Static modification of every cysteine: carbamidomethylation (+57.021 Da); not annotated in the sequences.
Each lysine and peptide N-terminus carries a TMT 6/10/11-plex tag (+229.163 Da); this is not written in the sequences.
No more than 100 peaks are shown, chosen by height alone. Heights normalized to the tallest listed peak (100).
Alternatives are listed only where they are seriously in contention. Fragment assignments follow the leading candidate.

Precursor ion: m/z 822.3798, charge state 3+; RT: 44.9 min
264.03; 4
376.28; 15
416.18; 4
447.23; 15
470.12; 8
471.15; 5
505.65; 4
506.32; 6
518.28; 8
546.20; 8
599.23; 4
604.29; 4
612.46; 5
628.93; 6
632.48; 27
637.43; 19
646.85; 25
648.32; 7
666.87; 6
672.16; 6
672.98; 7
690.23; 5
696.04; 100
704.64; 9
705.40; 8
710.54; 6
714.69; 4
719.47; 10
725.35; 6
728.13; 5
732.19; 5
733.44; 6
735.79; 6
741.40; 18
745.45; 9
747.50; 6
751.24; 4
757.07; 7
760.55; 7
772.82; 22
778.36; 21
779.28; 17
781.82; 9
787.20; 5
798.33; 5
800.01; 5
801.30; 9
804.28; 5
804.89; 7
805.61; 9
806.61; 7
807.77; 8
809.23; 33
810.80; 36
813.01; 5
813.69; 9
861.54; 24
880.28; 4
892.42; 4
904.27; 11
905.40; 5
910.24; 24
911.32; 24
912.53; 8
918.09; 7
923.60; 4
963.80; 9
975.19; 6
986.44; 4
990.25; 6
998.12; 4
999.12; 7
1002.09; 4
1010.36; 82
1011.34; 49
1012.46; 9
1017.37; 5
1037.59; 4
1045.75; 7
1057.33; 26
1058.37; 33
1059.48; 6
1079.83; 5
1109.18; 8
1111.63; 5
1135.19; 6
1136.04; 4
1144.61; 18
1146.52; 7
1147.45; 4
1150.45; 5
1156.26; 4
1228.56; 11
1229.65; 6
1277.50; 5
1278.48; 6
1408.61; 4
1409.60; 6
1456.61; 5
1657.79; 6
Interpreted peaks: y4 470.12, y5 +E 599.23, y7 +PL 809.23, y8 +T 910.24, y9 +F 1057.33, b5 911.32, b6 +V 1010.36, b10 1408.61, b10^2+ 704.64, b11^2+ +F 778.36, b10-H2O^2+ 696.04, b6 13C 1011.34
Leading candidate: CDYENVPTTVFTPLEYGAC [0.99]
Mods: only the fixed ones | Monoisotopic mass: 2464.1130 Da | Precursor mass error: +1.9 ppm | Source protein: Thioredoxin reductase 1, cytoplasmic (TXNRD1, Q16881) | Measured neutral mass: 2464.118 Da | Order not shown by the fragments: C1-N5, P7-V10, P13-L14, Y16-C19

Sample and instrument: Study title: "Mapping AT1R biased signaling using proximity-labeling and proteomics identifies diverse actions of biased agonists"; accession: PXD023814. The sample derives from Homo sapiens. Sample conditions: material: cells (streptavidin-enriched proximity-labeled proteins); genotype: doxycycline-inducible AT1R-APEX overexpression; extract: biotin-streptavidin enrichment; method: TMT multiplexed labeling, Orbitrap. The proteins were cleaved with trypsin. Acquired with CID fragmentation. Fragment m/z values are accurate only to about 0.5.